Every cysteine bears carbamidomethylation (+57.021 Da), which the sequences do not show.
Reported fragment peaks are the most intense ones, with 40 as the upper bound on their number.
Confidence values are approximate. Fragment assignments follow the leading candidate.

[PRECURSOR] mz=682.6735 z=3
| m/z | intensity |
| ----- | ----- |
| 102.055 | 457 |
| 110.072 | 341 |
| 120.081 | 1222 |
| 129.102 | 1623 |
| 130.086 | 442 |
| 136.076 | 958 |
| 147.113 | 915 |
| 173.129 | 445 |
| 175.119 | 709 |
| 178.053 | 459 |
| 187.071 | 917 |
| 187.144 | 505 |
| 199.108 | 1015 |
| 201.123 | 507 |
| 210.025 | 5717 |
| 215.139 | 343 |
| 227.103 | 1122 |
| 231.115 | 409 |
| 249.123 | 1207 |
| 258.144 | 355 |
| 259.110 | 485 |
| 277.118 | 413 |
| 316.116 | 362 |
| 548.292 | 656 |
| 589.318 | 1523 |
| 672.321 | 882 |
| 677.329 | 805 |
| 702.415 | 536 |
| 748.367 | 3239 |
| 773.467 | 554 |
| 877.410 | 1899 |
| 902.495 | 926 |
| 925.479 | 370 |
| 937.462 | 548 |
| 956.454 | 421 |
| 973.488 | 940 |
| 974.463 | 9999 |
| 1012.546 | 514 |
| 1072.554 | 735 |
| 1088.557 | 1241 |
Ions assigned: 175.119 (y1 +R); 548.292 (y4 +EMI); 677.329 (y5 +E); 748.367 (y6 +A); 877.410 (y7 +E); 974.463 (y8 +P); 201.123 (b2 +LS); 973.488 (b9); 1072.554 (b10 +V); 956.454 (b9-NH3); 173.129 (a2); 187.071 (internal EG); 199.108 (internal PE-CO); 227.103 (internal PE); 258.144 (internal KE); 316.116 (internal EEG); 102.055 (E immonium)
Rank 1: LSSIKEEEGVPEAEEMIR
Certainty: high, 90%
Competing matches: nothing close
Intensity explained: 53%; Observed mass: 2044.999 Da; Stretches of unproven order: L1-S2, S3-G9, E15-I17

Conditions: Digest: trypsin. Note that fragments of known charge are reported as if singly charged.